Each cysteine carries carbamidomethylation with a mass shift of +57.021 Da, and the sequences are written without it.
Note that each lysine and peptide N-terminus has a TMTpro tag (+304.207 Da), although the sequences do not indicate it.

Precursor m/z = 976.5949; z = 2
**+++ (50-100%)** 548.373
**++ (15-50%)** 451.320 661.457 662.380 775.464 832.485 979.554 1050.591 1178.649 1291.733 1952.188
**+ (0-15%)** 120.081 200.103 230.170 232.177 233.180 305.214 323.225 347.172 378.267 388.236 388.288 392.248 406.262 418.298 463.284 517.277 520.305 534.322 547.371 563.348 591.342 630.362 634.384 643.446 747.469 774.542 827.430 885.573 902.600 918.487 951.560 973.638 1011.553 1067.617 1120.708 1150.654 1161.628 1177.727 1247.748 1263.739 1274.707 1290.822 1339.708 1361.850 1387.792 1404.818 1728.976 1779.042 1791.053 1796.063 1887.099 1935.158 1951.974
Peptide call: TNAALGFAQILPK
Confidence in the match: 99%
Modified residues: only the fixed ones | Chemical formula: C78[13C]14H152N18[15N]4O23 | Monoisotopic mass: 1951.1752 Da | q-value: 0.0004 | Neutral mass: 1951.175 Da | Order not fixed by the main ion series: none
What each peak is: imm F 120.081, int AQ 200.103, whole tag 305.214, int FAQ 347.172, a1 378.267, b1 406.262, y1 451.320, b2 520.305, y2 548.373, a3 563.348, b3 591.342, a4 634.384, y3-H2O 643.446, y3 661.457, b4 662.380, a5 747.469, y4 774.542, b5 775.464, b6 832.485, y5-NH3 885.573, y5 902.600, a7 951.560, y6 973.638, b7 979.554, b8 1050.591, y7 1120.708, a9 1150.654, b9-NH3 1161.628, y8 1177.727, b9 1178.649, a10 1263.739, b10-NH3 1274.707, y9 1290.822, b10 1291.733, y10 1361.850, b11-NH3 1387.792, b11 1404.818, precursor 1952.188

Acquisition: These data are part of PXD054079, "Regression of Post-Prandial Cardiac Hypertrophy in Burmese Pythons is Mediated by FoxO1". Sample source (organism): Python bivittatus. Conditions of this sample: material: heart ventricle tissue; mixed: pooled feeding timepoints (TMT multiplex). Proteins were cut into peptides with trypsin. The spectra were recorded on Q Exactive HF-X. Processing: isotope clusters collapsed and converted to charge 1; other peaks left as measured.